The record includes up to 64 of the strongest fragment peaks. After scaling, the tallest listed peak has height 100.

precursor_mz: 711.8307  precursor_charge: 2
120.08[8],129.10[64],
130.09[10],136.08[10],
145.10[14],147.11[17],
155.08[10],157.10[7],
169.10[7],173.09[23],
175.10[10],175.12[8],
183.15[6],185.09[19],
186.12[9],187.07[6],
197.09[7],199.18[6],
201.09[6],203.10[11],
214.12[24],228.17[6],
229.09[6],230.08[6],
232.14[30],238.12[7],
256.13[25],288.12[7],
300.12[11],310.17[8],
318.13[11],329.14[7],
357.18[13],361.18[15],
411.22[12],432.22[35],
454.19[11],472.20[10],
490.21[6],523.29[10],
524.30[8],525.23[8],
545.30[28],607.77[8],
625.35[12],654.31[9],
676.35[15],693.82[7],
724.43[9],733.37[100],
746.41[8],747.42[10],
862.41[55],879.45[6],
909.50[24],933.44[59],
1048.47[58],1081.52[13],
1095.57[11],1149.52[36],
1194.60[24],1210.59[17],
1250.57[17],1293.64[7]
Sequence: ATTTDAEGMIAEGR
Confidence: almost certain, 99%
Mods: none
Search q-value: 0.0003
Precursor neutral mass: 1421.647 Da
Residues the ladder does not order: A1-T2
Ions assigned: y1 +R at 175.12 | y2 +G at 232.14 | y3 +E at 361.18 | y4 +A at 432.22 | y5 +I at 545.30 | y6 +M at 676.35 | y7 +G at 733.37 | y8 +E at 862.41 | y9 +A at 933.44 | y10 +D at 1048.47 | y11 +T at 1149.52 | y12 +T at 1250.57 | b2 +AT at 173.09 | b5 +TTD at 490.21 | b2-18 at 155.08 | b3-18 at 256.13 | b4-18 at 357.18 | b5-18 at 472.20 | a2 at 145.10 | internal TT-18 at 185.09 | internal DA at 187.07 | internal AE at 201.09 | internal TT at 203.10 | internal TDA at 288.12 | internal TTD-18 at 300.12 | internal TTD at 318.13

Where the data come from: Cleaved with trypsin.